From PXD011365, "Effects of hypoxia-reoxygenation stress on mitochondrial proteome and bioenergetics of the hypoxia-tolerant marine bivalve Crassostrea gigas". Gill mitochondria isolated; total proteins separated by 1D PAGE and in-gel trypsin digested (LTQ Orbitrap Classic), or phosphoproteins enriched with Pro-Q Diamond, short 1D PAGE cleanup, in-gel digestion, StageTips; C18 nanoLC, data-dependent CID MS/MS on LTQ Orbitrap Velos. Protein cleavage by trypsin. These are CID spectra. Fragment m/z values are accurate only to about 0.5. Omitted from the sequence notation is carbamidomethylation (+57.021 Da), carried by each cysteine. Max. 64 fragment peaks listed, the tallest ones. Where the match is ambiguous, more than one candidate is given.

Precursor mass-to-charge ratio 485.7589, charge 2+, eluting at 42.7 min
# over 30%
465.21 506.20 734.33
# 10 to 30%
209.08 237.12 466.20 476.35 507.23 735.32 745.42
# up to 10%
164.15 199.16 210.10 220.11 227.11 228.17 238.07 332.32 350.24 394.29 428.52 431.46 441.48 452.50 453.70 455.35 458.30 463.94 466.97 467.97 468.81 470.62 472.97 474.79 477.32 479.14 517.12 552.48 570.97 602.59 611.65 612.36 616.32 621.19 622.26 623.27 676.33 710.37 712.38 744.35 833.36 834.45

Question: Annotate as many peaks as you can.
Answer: {"y4": 506.20, "b4": 465.21, "y6": 734.33, "b2": 237.12, "y4 13C": 507.23, "y6 13C": 735.32, "b4 13C": 466.20, "a2": 209.08, "y7": 833.36, "y7 13C": 834.45, "b3": 350.24}

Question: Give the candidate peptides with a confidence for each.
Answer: HVLDPSFR (0.99)